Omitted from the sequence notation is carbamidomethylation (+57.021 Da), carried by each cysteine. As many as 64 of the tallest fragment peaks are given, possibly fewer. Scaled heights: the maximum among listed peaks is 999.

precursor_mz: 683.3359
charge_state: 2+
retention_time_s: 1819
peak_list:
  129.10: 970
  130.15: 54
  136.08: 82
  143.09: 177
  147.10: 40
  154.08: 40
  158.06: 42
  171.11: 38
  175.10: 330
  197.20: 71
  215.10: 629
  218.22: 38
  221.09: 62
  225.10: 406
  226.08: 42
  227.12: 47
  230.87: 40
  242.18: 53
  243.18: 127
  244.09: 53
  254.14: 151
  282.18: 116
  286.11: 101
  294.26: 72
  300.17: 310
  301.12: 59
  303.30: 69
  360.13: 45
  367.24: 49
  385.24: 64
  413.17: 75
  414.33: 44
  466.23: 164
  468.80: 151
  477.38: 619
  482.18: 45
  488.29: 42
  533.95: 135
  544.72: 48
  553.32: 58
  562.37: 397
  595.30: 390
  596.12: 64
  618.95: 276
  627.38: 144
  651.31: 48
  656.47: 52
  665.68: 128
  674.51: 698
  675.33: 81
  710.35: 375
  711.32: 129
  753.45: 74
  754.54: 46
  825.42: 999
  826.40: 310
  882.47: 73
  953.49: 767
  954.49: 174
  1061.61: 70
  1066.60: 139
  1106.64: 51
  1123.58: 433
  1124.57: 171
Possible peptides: {"ELGLKDDEYQR": 0.99}
Chemical formula: C58H92N16O22 | Matched intensity: 74% | Bonds covered: 10 of 10 | Protein match: Phosphoribosylformylglycinamidine synthase subunit PurL (purL, I7GEW9) | Protein's organism: Mycolicibacterium smegmatis | Observed mass: 1364.657 Da
Peak annotations:
825.42  y6+
953.49  y7+
674.51  prec-H2O++
215.10  a2+
477.38  y7++
1123.58  y9+
225.10  b2-H2O+
562.37  y9++
595.30  y4+
710.35  y5+
175.10  y1+
826.40  y6+ isotope
300.17  b3+
618.95  y10++
954.49  y7+ isotope
1124.57  y9+ isotope
466.23  y3+
1066.60  y8+
533.95  y8++
711.32  y5+ isotope
243.18  b2+
282.18  b3-H2O+
286.11  y2-NH3+
136.08  imm. Y
753.45  b7-H2O+
882.47  b8-H2O+
303.30  y2+
385.24  a4+
596.12  y4+ isotope
553.32  y9-H2O++
656.47  b6+
1106.64  y9-NH3+
158.06  y1-NH3+

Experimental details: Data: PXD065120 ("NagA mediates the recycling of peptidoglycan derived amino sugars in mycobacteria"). The sample under study is from Mycolicibacterium smegmatis. Sample conditions: material: whole cells; medium: Middlebrook 7H9; time: mid-exponential phase (OD600 0.8); genotype: wild type. Proteins were subjected to digestion with trypsin. The instrument used was Orbitrap Fusion. MS2 resolution: low (0.5 m/z tolerance).